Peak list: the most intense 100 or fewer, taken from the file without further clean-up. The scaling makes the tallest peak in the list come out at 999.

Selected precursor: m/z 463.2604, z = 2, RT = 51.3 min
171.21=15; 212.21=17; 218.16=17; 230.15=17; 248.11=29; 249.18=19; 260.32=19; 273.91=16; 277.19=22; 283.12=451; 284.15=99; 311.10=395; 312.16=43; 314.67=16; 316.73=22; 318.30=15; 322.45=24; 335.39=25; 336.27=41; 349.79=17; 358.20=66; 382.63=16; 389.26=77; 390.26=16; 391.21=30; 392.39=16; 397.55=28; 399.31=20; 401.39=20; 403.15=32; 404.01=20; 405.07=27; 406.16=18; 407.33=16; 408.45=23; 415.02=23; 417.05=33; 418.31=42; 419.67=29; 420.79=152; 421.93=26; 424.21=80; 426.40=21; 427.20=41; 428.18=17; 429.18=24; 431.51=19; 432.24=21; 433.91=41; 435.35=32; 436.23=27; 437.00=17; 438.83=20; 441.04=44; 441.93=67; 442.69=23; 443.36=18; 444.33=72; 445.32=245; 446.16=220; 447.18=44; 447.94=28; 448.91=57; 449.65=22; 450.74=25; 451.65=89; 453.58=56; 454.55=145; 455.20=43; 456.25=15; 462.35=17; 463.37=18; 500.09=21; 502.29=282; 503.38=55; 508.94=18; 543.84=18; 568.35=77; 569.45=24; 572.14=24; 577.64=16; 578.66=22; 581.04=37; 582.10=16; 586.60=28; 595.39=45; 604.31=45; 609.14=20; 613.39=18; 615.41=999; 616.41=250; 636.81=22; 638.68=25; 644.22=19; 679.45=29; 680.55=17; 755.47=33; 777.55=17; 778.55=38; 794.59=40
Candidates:
* FYIGNLAK, probability 0.99
Mods: none | Neutral mass: 924.506 Da | Order not fixed by the main ion series: L6-K8
Annotated peaks:
| m/z | ion |
|---|---|
| 615.41 | y6 |
| 283.12 | a2 |
| 311.10 | b2 |
| 502.29 | y5 |
| 616.41 | y6 iso1 |
| 445.32 | y4 |
| 454.55 | precursor-H2O++ |
| 424.21 | b3 |
| 503.38 | y5 iso1 |
| 595.39 | b5 |
| 778.55 | y7 |

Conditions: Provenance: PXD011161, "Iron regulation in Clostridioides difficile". The sample was prepared from Clostridioides difficile 050-P50-2011. Conditions of this sample: material: cells (cytoplasmic proteome); genotype: wild type; treatment: high iron; dose: 15 µM iron; time: exponential growth phase; medium: Clostridium difficile minimal medium (CDMM). Protein digestion was performed with trypsin. Recorded with CID fragmentation (instrument: LTQ Orbitrap Elite). Fragment masses are of low resolution, good to about 0.5 m/z.